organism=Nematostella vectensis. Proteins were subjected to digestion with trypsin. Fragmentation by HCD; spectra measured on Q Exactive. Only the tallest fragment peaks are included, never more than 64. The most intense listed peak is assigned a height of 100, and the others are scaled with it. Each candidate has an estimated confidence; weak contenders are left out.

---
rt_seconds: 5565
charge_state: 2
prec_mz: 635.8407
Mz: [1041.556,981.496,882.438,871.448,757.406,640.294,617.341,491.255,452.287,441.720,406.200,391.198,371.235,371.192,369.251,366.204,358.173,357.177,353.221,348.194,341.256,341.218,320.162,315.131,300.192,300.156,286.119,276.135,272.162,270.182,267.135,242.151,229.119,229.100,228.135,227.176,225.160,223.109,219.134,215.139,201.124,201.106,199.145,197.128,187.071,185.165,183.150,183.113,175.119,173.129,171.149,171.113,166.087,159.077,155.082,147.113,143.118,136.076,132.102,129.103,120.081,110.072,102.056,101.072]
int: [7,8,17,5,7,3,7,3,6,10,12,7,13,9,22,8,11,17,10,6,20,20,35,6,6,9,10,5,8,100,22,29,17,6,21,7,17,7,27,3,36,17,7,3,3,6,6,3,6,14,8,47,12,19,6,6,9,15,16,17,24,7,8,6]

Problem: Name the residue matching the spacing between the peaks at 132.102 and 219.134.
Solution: The interval measures 87.032 and matches serine (S), residue mass 87.032.

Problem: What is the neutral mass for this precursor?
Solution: 1269.667 Da, which is the difference m/z − 1.00728 multiplied by 2.

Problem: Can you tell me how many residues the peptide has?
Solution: Length: 12 residues.

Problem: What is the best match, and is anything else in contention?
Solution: NKDPINEAVASL [99%]

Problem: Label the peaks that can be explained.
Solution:
102.056: immonium E
132.102: y_1
201.124: y_2-H2O
219.134: y_2
272.162: y_3-H2O
358.173: b_3
371.235: y_4-H2O
406.200: b_7(2+)
441.720: b_8(2+)
491.255: b_9(2+)
882.438: b_8
981.496: b_9

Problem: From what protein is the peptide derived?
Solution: Myosin motor domain-containing protein (NEMVEDRAFT_v1g4553, A7RUF9), residues 73 to 84.

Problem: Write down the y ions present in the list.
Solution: y1 and y2.

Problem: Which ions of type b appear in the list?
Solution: b3, b7, b8 and b9.